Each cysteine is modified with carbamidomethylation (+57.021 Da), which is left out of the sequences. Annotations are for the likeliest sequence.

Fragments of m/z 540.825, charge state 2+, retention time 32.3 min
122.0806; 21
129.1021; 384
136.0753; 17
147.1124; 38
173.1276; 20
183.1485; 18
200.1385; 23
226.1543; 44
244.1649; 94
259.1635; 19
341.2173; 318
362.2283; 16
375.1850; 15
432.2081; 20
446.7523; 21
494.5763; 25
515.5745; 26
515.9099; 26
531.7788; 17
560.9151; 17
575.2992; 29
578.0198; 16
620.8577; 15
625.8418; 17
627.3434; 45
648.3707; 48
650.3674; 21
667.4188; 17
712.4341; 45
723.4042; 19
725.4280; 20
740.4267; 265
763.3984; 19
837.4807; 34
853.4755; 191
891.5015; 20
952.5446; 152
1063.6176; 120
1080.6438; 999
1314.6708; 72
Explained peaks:
y1 +K: 147.11
y2 +P: 244.16
y3 +P: 341.22
y6 +NVL: 667.42
y8 +GE: 853.48
y9 +V: 952.54
b6: 627.34
b7 +L: 740.43
b8 +P: 837.48
y1-H2O: 129.10
y2-H2O: 226.15
b7-NH3: 723.40
a7: 712.43
prec: 1080.64
Peptide matches:
1. KVGENVLPPK | 99%
PTMs: none; Elemental formula: C49H85N13O14; Protein's organism: Homo sapiens

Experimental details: The sample analysed here came from Homo sapiens. Immunopeptidomics of the Jurkat T-cell leukemia line, in which HLA class I peptides were isolated after cell lysis with different detergents at concentrations above or below their critical micelle concentration. The data serve to test a computational pipeline that refines peptide-spectrum assignment using the HLA allele binding specificities of the cell line. Prep note: protease digestion skipped. The spectra were recorded on Orbitrap Fusion Lumos.